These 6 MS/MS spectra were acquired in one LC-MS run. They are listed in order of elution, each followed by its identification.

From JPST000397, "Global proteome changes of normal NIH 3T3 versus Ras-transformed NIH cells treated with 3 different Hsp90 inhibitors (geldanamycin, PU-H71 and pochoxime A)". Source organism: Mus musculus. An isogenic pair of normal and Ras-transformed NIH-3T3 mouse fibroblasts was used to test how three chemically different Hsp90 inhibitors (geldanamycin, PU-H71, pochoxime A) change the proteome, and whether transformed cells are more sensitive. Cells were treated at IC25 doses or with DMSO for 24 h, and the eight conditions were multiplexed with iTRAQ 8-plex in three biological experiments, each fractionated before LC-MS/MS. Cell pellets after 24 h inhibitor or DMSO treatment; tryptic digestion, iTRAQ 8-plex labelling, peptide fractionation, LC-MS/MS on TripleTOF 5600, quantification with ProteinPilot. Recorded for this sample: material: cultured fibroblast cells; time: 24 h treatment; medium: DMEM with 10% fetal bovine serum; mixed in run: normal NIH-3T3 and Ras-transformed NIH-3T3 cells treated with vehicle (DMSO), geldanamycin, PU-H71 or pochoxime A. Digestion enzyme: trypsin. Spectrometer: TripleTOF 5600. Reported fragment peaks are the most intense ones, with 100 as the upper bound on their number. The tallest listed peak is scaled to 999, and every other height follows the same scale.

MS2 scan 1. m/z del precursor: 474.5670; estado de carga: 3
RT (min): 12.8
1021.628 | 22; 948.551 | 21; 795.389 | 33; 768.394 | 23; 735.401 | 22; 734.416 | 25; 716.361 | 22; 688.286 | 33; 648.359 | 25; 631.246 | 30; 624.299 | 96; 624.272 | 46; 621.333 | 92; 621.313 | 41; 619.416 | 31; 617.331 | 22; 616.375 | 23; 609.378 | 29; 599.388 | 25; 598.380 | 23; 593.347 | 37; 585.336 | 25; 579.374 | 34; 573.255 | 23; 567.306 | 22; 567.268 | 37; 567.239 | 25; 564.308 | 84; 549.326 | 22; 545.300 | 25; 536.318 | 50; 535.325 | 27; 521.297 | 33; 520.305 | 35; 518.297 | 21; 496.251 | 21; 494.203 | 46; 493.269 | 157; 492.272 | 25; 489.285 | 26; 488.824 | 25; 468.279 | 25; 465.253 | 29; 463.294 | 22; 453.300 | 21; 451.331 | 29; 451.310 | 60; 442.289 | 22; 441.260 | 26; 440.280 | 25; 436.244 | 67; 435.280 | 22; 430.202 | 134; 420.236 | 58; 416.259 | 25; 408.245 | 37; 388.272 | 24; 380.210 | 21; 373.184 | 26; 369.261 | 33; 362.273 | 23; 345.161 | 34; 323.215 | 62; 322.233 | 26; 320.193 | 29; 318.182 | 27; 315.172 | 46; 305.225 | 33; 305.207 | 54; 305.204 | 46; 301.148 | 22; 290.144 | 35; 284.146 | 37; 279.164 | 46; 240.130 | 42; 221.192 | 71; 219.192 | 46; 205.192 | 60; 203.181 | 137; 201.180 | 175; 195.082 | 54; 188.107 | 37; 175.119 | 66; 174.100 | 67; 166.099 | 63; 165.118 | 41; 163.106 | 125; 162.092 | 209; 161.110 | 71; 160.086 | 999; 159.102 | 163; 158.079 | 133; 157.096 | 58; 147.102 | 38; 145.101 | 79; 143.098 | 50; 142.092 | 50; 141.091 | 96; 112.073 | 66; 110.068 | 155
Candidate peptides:
* [+304.2054]-MGAGLGHGM[+15.9949]DR (confidence 90%)
Calculated monoisotopic mass: 1420.6858 Da | Source protein: Heterogeneous nuclear ribonucleoprotein M (Hnrnpm, Q9D0E1) | Measured neutral mass: 1420.679 Da
Peaks accounted for: 175.119 (y1); 290.144 (y2); 373.184 (y3-CH4SO); 430.202 (y4-CH4SO); 493.269 (b2); 494.203 (y4); 536.318 (a3); 564.308 (b3); 621.333 (b4); 624.299 (b10^2); 688.286 (y6); 734.416 (b5)

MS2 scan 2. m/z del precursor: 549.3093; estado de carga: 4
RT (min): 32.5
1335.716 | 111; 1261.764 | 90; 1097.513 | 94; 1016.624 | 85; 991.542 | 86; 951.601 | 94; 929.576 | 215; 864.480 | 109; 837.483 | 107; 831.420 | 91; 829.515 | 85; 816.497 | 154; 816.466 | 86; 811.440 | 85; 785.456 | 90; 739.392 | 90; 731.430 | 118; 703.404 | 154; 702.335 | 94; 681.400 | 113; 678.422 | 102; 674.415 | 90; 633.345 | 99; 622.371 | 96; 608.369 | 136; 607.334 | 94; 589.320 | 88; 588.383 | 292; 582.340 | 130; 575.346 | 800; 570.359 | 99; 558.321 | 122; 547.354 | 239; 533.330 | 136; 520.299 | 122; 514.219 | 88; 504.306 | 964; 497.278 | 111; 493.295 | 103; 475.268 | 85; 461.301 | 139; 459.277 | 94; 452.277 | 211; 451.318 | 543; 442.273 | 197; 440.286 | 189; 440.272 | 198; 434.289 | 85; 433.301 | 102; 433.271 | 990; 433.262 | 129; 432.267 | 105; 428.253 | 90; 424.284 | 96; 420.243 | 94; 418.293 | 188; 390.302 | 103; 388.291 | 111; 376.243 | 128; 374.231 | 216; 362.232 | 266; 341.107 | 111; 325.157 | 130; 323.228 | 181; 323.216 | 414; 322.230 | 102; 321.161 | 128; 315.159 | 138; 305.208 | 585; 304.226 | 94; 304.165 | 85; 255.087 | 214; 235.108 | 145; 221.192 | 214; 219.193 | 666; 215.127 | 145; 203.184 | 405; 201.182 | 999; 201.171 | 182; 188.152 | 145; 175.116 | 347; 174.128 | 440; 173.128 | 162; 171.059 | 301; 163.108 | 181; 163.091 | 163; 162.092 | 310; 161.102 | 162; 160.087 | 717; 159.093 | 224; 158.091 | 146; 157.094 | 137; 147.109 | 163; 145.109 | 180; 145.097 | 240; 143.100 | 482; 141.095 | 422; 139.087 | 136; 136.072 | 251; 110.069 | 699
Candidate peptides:
* [+304.2054]-QAAVGQGDFSLLDHK[+304.2054] (confidence 99%)
Calculated monoisotopic mass: 2193.2003 Da | Source protein: Protein SCO2 homolog, mitochondrial (Sco2, Q8VCL2) | Measured neutral mass: 2193.208 Da
Peaks accounted for: 110.069 (imm. H); 433.271 (b1); 434.289 (y1-NH3); 451.318 (y1); 504.306 (b2); 547.354 (a3); 558.321 (b3-NH3); 575.346 (b3); 582.340 (y7^2); 588.383 (y2); 674.415 (b4); 703.404 (y3); 731.430 (b5); 816.497 (y4); 929.576 (y5); 1016.624 (y6); 1335.716 (y9)

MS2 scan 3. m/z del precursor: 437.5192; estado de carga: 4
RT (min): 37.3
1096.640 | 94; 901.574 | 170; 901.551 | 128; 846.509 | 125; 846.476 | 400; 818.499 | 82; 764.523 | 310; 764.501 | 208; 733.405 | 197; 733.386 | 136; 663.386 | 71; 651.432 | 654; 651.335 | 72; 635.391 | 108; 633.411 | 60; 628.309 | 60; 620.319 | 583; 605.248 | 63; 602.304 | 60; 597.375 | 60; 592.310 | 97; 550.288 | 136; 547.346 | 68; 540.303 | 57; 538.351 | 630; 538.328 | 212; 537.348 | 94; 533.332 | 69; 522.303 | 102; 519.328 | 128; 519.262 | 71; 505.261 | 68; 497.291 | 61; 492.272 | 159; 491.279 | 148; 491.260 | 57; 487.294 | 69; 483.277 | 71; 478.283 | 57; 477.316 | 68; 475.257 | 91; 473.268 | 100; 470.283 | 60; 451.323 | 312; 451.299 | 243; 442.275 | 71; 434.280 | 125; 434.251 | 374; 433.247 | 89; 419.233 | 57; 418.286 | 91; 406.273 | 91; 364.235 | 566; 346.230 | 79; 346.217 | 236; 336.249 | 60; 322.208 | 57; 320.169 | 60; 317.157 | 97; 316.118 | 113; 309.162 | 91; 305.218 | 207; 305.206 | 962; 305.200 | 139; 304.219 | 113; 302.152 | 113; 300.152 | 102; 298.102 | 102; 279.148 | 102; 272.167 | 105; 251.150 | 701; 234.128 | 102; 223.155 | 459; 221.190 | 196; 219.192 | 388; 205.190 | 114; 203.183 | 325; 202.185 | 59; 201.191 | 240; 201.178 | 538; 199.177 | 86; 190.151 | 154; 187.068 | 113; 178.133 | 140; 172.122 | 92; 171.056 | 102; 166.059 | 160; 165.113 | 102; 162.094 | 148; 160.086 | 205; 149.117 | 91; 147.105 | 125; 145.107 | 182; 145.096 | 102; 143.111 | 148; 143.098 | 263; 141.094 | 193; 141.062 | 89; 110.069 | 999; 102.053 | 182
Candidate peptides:
* [+304.2054]-EGEIIHLISK[+304.2054] (confidence 99%)
Calculated monoisotopic mass: 1746.0501 Da | Source protein: CD2-associated protein (Cd2ap, Q9JLQ0) | Measured neutral mass: 1746.048 Da
Peaks accounted for: 110.069 (imm. H); 364.235 (internal IIH); 434.251 (b1); 451.299 (y5^2); 451.323 (y1); 473.268 (b2-H2O); 477.316 (internal IIHL); 483.277 (b6-H2O^2); 491.279 (b2); 492.272 (b6^2); 538.351 (y2); 602.304 (b3-H2O); 620.319 (b3); 633.411 (y3-H2O); 651.432 (y3); 733.405 (b4); 764.523 (y4); 818.499 (a5); 846.476 (b5); 901.574 (y5); 1096.640 (b7)

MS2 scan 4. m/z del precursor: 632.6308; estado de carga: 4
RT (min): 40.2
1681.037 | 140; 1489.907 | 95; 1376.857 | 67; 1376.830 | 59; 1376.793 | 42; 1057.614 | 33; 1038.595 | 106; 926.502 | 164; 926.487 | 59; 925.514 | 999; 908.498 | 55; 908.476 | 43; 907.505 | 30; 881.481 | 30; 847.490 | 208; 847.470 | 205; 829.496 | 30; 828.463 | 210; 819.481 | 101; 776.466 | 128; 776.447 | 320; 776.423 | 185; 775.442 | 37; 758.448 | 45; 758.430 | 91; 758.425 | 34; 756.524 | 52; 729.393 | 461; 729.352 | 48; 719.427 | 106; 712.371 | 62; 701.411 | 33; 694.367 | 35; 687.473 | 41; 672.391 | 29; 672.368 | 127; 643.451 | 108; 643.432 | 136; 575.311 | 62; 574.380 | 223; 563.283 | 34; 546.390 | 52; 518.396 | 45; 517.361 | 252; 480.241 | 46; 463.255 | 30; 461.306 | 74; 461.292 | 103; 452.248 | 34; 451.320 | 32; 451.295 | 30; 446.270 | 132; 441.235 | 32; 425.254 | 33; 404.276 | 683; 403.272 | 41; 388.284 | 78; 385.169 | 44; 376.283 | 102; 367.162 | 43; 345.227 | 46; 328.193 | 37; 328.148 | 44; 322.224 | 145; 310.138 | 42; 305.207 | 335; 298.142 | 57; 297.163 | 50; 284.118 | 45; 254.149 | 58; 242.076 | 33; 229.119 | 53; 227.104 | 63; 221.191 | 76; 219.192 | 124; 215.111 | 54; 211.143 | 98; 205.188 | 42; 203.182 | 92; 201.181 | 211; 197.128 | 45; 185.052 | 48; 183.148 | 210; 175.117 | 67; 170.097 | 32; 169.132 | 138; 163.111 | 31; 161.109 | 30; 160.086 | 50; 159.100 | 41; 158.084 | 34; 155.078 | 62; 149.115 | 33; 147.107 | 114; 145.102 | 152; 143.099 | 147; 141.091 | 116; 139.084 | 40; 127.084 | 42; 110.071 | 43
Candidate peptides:
* [+304.2054]-VLDSGAPIK[+304.2054]IPVGPETLGR (confidence 99%)
Calculated monoisotopic mass: 2526.4995 Da | Source protein: ATP synthase F(1) complex catalytic subunit beta, mitochondrial (Atp5f1b, P56480) | Measured neutral mass: 2526.494 Da
Peaks accounted for: 169.132 (internal PV-CO); 175.117 (y1); 183.148 (internal PI-CO); 197.128 (internal PV); 211.143 (internal PI); 215.111 (y2-NH3); 227.104 (internal PE); 229.119 (internal LD); 254.149 (internal PVG); 310.138 (internal PET-H2O); 328.148 (internal PET); 328.193 (y3-NH3); 345.227 (y3); 376.283 (a1); 385.169 (internal GPET); 404.276 (b1); 441.235 (internal PETL); 446.270 (y4); 463.255 (y9^2); 517.361 (b2); 518.396 (internal IK[+304.2054]-CO); 546.390 (internal IK[+304.2054]); 575.311 (y5); 672.368 (y6); 701.411 (b4-H2O); 712.371 (y7-NH3); 719.427 (b4); 729.393 (y7); 756.524 (internal PIK[+304.2054]I); 758.430 (b5-H2O); 776.447 (b5); 828.463 (y8); 847.490 (b6); 907.505 (y9-H2O); 908.476 (y9-NH3); 925.514 (y9); 1038.595 (y10); 1057.614 (b8); 1489.907 (b9); 1681.037 (y13)

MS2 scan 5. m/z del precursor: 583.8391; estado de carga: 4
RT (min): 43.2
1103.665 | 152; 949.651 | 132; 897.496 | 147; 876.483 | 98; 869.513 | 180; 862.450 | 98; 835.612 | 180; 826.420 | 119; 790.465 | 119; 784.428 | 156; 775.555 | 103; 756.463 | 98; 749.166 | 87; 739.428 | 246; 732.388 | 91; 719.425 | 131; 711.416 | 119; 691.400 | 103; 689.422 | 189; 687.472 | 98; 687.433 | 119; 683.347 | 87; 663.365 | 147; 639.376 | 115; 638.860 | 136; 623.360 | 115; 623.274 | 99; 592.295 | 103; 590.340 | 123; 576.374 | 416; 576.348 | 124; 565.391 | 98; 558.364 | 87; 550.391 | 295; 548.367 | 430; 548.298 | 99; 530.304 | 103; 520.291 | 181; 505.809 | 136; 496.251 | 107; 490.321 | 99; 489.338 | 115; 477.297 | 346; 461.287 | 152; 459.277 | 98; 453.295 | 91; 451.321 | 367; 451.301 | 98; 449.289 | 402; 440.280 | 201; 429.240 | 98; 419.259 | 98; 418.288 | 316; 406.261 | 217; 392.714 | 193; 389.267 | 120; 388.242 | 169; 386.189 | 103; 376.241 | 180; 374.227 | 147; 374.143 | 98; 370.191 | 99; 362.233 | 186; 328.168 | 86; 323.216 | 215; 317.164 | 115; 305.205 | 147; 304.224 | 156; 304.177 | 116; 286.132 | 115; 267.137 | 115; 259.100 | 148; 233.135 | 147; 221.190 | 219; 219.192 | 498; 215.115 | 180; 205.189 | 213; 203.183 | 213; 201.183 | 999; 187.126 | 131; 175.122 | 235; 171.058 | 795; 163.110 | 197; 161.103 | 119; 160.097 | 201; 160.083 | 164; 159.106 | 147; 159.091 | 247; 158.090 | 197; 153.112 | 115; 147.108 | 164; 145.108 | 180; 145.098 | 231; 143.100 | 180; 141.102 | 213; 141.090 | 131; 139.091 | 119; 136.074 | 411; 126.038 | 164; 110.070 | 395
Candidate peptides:
* [+304.2054]-LHDNLIISDLENTVK[+304.2054] (confidence 90%)
Calculated monoisotopic mass: 2331.3259 Da | Source protein: Cytospin-A (Specc1l, Q2KN98) | Measured neutral mass: 2331.327 Da
Peaks accounted for: 110.070 (imm. H); 392.714 (b4^2); 451.321 (y1); 505.809 (b6^2); 550.391 (y2); 663.365 (b9^2); 784.428 (b4); 869.513 (a5); 897.496 (b5)

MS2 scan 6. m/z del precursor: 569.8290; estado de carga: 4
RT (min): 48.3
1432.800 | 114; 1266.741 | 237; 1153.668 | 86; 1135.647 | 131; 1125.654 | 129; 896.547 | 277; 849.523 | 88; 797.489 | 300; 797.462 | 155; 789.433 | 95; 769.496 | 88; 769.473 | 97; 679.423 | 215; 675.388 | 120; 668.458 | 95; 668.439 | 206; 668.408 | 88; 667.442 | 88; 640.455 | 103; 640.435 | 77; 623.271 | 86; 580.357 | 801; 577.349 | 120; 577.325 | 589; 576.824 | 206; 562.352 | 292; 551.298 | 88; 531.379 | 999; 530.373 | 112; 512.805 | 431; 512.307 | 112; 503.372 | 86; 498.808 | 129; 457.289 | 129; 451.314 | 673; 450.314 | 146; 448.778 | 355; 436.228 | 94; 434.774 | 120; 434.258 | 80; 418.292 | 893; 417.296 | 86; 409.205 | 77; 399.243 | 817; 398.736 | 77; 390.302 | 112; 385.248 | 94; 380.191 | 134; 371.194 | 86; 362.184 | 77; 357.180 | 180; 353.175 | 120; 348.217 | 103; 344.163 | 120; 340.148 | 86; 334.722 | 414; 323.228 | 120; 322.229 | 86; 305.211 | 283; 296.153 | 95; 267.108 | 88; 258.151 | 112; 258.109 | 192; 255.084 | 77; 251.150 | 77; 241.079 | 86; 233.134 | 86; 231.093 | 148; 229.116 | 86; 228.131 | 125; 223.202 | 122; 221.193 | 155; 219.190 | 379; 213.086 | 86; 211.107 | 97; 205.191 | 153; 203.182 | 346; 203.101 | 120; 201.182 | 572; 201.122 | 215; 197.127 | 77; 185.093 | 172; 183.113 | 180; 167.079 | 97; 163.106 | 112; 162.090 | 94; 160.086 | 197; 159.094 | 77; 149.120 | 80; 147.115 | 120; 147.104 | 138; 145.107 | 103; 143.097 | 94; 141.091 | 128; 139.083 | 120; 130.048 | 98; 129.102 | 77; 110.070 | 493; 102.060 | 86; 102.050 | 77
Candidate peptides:
* [+304.2054]-LLHEVQELTTEVEK[+304.2054] (confidence 99%)
Calculated monoisotopic mass: 2275.2885 Da | Source protein: Dynactin subunit 2 (Dctn2, Q99KJ8) | Measured neutral mass: 2275.287 Da
Peaks accounted for: 110.070 (imm. H); 185.093 (internal TT-H2O); 201.122 (internal EV-CO); 203.101 (internal TT); 211.107 (internal EV-H2O); 229.116 (internal EV); 251.150 (internal LH); 258.109 (internal QE); 267.108 (internal HE); 305.211 (intact tag); 334.722 (b3^2); 362.184 (internal LHE-H2O); 371.194 (internal QEL); 380.191 (internal LHE); 390.302 (a1); 399.243 (b4^2); 418.292 (b1); 448.778 (b5^2); 451.314 (y1); 512.805 (b6^2); 531.379 (b2); 562.352 (y2-H2O); 577.325 (b7^2); 580.357 (y2); 640.435 (a3); 668.439 (b3); 675.388 (b9-H2O^2); 679.423 (y3); 797.489 (b4); 896.547 (b5); 1125.654 (a7); 1135.647 (b7-H2O); 1153.668 (b7); 1266.741 (b8)